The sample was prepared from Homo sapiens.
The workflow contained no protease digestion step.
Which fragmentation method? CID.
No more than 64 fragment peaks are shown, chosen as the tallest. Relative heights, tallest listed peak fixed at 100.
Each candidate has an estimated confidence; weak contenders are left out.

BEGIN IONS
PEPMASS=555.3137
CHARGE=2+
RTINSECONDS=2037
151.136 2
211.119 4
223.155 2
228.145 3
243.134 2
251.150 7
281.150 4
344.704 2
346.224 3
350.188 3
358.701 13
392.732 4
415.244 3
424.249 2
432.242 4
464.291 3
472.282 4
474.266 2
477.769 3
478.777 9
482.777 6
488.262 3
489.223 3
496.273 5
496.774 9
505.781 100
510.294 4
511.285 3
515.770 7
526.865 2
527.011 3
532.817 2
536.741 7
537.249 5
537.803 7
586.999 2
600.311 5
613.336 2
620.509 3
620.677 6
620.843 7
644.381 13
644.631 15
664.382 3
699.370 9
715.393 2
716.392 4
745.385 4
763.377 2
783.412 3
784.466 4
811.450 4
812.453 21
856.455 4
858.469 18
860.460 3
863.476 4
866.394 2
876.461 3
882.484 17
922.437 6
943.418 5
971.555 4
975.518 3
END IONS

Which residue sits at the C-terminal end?
V, that is, valine.

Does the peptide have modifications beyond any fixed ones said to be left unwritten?
No.

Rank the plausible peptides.
ARAFNRIYV
Match probability: 99%

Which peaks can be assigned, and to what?
281.150 y2, 664.382 y5, 811.450 y6, 882.484 y7, 228.145 b2, 716.392 b6, 358.701 b6++, 415.244 b7++, 496.774 b8++, 511.285 y8-NH3++, 211.119 b2-NH3, 699.370 b6-NH3, 350.188 b6-NH3++, 812.453 b7-NH3, 975.518 b8-NH3, 488.262 b8-NH3++
Probable co-eluting peptide: HLLERVDQV, charge 2, m/z 554.81; its peaks: 251.150 b2, 745.385 y6, 858.469 y7, 863.476 b7, 971.555 y8